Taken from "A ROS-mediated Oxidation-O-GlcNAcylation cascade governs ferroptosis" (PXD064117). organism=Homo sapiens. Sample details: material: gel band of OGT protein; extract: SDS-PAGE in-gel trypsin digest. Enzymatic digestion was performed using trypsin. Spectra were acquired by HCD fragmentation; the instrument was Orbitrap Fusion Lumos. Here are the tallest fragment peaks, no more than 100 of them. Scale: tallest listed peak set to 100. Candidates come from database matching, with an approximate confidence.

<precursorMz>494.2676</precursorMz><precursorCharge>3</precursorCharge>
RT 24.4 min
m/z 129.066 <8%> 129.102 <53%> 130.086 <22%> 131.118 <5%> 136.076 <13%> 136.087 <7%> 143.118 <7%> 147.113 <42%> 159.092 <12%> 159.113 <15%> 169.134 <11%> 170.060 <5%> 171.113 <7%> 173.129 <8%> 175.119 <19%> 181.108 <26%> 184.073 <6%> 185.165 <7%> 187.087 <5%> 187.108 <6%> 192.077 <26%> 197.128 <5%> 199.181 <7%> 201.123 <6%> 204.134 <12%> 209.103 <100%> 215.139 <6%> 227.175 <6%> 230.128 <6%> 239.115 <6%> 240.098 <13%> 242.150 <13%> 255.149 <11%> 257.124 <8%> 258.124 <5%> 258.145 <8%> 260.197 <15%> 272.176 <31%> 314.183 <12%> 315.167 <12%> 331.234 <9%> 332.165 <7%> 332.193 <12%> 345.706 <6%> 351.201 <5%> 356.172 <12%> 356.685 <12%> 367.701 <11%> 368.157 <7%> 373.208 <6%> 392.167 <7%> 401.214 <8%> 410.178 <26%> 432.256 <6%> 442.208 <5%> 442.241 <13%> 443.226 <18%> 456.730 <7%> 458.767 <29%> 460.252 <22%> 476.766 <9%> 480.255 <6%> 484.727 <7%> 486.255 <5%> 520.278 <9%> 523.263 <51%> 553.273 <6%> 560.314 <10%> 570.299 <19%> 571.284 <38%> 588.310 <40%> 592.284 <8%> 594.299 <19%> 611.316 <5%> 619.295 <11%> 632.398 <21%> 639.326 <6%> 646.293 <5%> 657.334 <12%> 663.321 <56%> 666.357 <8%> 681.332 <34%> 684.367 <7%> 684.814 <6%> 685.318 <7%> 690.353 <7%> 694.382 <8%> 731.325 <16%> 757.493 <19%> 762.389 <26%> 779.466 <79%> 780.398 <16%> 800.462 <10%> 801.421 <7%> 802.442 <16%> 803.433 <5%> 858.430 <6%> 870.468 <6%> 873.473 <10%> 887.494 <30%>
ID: AHSNLASVLQQQGK - 99%
Modifications: none
Theoretical neutral mass: 1479.7794 Da
Precursor mass error: +1.1 ppm
Bond coverage: 11 of 13
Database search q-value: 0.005
Taxon: Homo sapiens
Cleavage: one end was not made by the enzyme
Order not fixed by the main ion series: A1-H2, S3-N4
Peak identities:
ion	m/z
y1-18	129.102
y1-17	130.086
y1	147.113
a2	181.108
y2-17	187.108
y2	204.134
b2	209.103
int LQ	242.150
int QQ	257.124
int ASV	258.145
y3-18	314.183
y3-17	315.167
b7-18(2+)	332.165
y3	332.193
y6(2+)	351.201
b4-18	392.167
b4	410.178
int QQQG	442.208
y4-18	442.241
y4-17	443.226
y4	460.252
b5	523.263
y5-17	571.284
y5	588.310
b6	594.299
b7-18	663.321
b7	681.332
y6-17	684.367
b8-18	762.389
b8	780.398
y7	800.462
y8-17	870.468
y8	887.494